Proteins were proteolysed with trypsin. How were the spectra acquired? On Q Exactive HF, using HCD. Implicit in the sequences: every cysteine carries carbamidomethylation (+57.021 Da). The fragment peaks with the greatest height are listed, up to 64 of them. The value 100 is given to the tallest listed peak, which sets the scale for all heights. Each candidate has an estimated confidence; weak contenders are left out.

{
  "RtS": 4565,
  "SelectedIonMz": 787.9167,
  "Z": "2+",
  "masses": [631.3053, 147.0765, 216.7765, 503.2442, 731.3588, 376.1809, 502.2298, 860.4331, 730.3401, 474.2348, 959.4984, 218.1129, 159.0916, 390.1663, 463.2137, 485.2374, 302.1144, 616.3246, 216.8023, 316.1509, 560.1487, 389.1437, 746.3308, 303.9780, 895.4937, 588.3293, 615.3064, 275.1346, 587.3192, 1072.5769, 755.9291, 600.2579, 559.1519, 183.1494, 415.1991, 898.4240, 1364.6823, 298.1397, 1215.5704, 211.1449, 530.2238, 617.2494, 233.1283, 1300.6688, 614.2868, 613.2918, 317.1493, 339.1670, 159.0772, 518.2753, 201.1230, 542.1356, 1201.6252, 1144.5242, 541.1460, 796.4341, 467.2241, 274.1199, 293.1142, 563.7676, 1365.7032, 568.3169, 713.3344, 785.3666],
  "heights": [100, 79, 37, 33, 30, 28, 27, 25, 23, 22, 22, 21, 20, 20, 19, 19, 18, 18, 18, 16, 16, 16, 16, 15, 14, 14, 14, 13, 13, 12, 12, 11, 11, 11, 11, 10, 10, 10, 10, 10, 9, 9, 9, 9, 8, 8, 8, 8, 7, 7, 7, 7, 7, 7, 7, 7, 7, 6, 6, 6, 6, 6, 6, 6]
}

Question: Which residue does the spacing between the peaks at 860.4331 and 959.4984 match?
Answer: That is a gap of 99.0653, so it matches valine (V) (residue mass 99.0684).

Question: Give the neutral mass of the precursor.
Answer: It is 1573.819 Da, since (m/z − 1.00728) × 2 gives that value.

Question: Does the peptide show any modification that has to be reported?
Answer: Yes (oxidation on M12).

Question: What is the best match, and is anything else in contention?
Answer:
- LPYEIVEVNPVM(ox)R (near certain)

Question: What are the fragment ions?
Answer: 503.2442 [b4], 860.4331 [y7], 959.4984 [y8], 485.2374 [b4-H2O], 616.3246 [b5], 895.4937 [y8-CH4SO], 1072.5769 [y9], 183.1494 [a2], 1364.6823 [y11], 211.1449 [b2], 518.2753 [y4], 1201.6252 [y10], 796.4341 [y7-CH4SO], 568.3169 [y5-CH4SO]